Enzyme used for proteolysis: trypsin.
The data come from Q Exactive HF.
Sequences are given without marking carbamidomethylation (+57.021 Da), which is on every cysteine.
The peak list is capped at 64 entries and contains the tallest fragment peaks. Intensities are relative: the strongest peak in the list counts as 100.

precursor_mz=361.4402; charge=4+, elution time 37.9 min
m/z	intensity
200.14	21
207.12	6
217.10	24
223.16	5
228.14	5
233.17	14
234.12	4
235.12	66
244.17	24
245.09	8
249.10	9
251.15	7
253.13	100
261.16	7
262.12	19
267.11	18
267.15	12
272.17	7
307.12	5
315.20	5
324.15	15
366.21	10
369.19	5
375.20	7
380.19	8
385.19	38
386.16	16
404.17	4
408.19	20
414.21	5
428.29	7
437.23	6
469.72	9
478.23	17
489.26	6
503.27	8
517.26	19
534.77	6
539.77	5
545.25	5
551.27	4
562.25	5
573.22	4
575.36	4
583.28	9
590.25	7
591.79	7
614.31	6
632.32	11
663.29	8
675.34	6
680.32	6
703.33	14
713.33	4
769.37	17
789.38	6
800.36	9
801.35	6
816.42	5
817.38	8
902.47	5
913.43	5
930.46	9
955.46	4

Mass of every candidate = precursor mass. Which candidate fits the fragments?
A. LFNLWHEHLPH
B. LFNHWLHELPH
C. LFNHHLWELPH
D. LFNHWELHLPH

LFNLWHEHLPH, candidate A.

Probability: 0.99
Labelled peaks:
y2 253.13
y2-H2O 235.12
y6++ 385.19
int HEHL 517.26
y7++ 478.23
y6 769.37
int HEH-H2O 386.16
a2 233.17
y5 632.32
y3 366.21
y9-NH3++ 583.28
int EHL 380.19
y4 503.27
y9++ 591.79
b2 261.16
int WHEH 590.25
b3 375.20
y5-H2O 614.31
y8++ 534.77
int LWH 437.23
int NLW 414.21
int NLWH 551.27
int HEH 404.17
y7 955.46